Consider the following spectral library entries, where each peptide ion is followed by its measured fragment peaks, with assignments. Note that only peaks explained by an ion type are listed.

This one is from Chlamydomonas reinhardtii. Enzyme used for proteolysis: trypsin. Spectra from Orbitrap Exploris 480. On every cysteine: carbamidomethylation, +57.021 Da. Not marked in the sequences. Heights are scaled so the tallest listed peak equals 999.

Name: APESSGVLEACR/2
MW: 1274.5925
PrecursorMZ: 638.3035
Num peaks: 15
169.098 999 b(2)
175.120 125 y(1)
199.108 142 PE-CO internal
227.103 247 PE internal
298.141 138 b(3)
406.188 158 y(3)
535.230 168 y(4)
593.781 128 y(11)-H2O²⁺
602.786 461 y(11)²⁺
648.315 421 y(5)
747.384 137 y(6)
804.404 477 y(7)
891.436 443 y(8)
978.469 790 y(9)
1107.513 587 y(10)
Match confidence: very strong, 99%

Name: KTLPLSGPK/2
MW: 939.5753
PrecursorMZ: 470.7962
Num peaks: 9
244.166 140 y(2)
301.187 94 y(3)
388.220 125 y(4)
461.791 155 prec-H2O²⁺
462.284 337 prec-NH3²⁺
598.357 929 y(6)
711.441 659 y(7)
794.479 132 b(8)
812.489 999 y(8)
Match confidence: very strong, 99%

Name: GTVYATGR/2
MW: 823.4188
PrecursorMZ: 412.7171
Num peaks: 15
131.082 82 a(2)
136.076 186 immonium Y
141.067 52 b(2)-H2O
155.082 128 AT-H2O internal
159.077 118 b(2)
173.093 313 AT internal
175.119 315 y(1)
240.135 221 b(3)-H2O
316.163 52 y(3)-NH3
333.189 137 y(3)
387.198 169 y(4)-NH3
404.226 437 y(4)
550.265 97 y(5)-NH3
567.289 999 y(5)
666.359 251 y(6)
Match confidence: very strong, 99%